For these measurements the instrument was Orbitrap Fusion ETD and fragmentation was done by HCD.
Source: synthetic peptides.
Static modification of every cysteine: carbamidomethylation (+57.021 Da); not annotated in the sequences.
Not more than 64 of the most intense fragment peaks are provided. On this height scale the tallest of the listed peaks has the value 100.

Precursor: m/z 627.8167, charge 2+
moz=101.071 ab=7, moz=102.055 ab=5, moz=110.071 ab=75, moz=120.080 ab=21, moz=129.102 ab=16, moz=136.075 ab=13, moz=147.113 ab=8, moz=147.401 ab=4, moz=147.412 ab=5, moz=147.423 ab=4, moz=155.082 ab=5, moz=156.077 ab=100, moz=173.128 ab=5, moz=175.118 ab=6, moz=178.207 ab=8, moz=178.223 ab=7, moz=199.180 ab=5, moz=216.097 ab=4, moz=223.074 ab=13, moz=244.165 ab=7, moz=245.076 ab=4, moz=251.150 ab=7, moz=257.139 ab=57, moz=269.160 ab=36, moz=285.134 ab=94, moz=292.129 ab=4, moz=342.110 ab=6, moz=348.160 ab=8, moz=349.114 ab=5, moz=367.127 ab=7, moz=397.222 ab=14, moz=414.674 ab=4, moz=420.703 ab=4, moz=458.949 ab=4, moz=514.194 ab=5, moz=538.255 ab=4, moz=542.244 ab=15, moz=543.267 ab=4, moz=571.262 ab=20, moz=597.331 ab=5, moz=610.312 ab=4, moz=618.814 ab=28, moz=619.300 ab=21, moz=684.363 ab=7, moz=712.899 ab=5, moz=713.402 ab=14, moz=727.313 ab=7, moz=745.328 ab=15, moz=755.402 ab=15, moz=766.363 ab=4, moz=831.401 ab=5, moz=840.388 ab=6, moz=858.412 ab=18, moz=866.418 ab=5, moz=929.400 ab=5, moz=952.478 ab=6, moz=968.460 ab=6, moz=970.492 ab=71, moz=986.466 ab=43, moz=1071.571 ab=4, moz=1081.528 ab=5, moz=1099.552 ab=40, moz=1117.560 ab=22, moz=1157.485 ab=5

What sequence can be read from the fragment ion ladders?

With m/z 627.8167 and charge 2+, the precursor has a neutral mass of 1253.619 Da.

Reading from the C-terminal end, the y series starts at water plus a proton (19.018):
y1 156.077: +137.059 = H
y2 269.160: +113.083 = L/I
y3 397.222: +128.062 = Q
y5 597.331: +200.109 = possibly L/I + S, or T + V
y6 684.363: +87.032 = S
y7 755.402: +71.039 = A
y9 970.492: +215.090 = possibly N + T, or Q + S
y10 1117.560: +147.068 = F
Remaining mass between the last y ion and MH+: 137.07 = H

b fragments, read from the N-terminus, starting with one proton (1.007):
b2 285.134: +284.127 = possibly F + H
b ion 571.262: +286.128 = unidentified residues
b ion 745.328: +174.066 = a gap consistent with S + S
b ion 858.412: +113.084 = L/I
b ion 986.466: +128.054 = Q
b ion 1099.552: +113.086 = L/I
Mass difference, last b ion to MH+ minus H2O: 137.06 = H

From b 745.328, y 597.331 and the neutral mass: 87.03 = S

Reading, N- to C-terminus: HF[215.090 Da]ASSLQLH (unresolved stretches are given as masses). Each L may be isoleucine.

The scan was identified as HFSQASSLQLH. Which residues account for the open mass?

215.090 Da is SQ, whose residues add up to 215.091.
Total: 1253.615 Da calculated, 1253.619 Da from the precursor.

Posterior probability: 0.99
Annotated peaks: {"101.071": "imm. Q", "110.071": "imm. H", "120.080": "imm. F", "156.077": "y1+", "216.097": "int. SQ", "251.150": "y2-H2O+", "257.139": "a2+", "269.160": "y2+", "285.134": "b2+", "397.222": "y3+", "420.703": "b8-H2O++", "543.267": "a5+", "571.262": "b5+", "597.331": "y5+", "618.814": "precursor-H2O++", "619.300": "precursor-NH3++", "684.363": "y6+", "727.313": "b7-H2O+", "745.328": "b7+", "755.402": "y7+", "840.388": "b8-H2O+", "858.412": "b8+", "952.478": "y9-H2O+", "968.460": "b9-H2O+", "970.492": "y9+", "986.466": "b9+", "1071.571": "a10+", "1081.528": "b10-H2O+", "1099.552": "b10+", "1117.560": "y10+"}